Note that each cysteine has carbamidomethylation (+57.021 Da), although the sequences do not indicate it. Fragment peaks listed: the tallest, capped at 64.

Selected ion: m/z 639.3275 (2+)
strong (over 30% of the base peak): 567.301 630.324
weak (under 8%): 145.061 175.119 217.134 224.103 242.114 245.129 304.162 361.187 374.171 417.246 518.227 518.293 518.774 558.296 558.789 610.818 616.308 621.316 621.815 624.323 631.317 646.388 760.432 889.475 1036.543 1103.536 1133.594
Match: GSPFENKTIER, probability 99%
Modifications: none; Monoisotopic mass: 1276.6412 Da; Error: -0.6 ppm; Explained intensity: 95%; Backbone bonds with an ion: 10 of 10; Residues the ladder does not order: none
Matched peaks: b2 (145.061), y1 (175.119), internal-PF-CO (217.134), b3-H2O (224.103), b3 (242.114), internal-PF (245.129), y2 (304.162), internal-PFE (374.171), y3 (417.246), b5 (518.227), y4 (518.293), y8^2 (518.774), y9-H2O^2 (558.296), y9-NH3^2 (558.789), y9^2 (567.301), y10^2 (610.818), internal-PFENK (616.308), precursor-H2O^2 (630.324), y5 (646.388), y6 (760.432), y7 (889.475), y8 (1036.543), b10 (1103.536), y9 (1133.594)

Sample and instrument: Recorded for this sample: run type: standard. Method used for fragmentation: HCD. Material: synthetic peptides.